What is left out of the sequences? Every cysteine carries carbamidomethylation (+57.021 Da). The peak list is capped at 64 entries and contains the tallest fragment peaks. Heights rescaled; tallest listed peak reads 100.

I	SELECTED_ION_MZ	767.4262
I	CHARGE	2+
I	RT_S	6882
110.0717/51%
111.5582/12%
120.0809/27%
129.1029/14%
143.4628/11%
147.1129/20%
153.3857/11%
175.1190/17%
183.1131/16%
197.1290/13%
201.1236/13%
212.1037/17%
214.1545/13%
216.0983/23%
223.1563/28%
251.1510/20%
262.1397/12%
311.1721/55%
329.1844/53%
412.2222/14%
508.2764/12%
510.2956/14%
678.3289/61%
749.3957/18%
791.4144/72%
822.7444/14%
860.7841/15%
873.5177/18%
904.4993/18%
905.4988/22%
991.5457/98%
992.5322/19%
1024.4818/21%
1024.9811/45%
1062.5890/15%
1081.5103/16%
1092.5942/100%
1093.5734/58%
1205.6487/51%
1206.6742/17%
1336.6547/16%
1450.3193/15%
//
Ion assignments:
  147.11 y1
  262.14 y2
  678.33 y6
  791.41 y7
  904.50 y8
  1205.65 y11
  201.12 b2
  329.18 b3
  129.10 y1-H2O
  183.11 b2-H2O
  311.17 b3-H2O
  216.10 SQ internal
Top hit: LSQLTSLLSSIEDK (very high, 99%)
Modifications: none; Formula: C66H116N16O25; Intensity explained: 35%; Species: Mus musculus; Observed mass: 1532.838 Da; Stretches of unproven order: L1-S2, L4-S6, S9-E12

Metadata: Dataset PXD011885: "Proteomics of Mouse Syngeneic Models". The analysed material came from Mus musculus. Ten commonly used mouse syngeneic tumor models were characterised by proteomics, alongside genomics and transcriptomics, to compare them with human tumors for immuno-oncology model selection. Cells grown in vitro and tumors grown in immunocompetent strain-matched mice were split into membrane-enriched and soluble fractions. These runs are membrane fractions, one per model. Sample conditions: strain: A20; tumor type: B cell lymphoma; extract: membrane-enriched fraction. Proteolytic enzyme: trypsin. Which instrument and fragmentation? Q Exactive and HCD.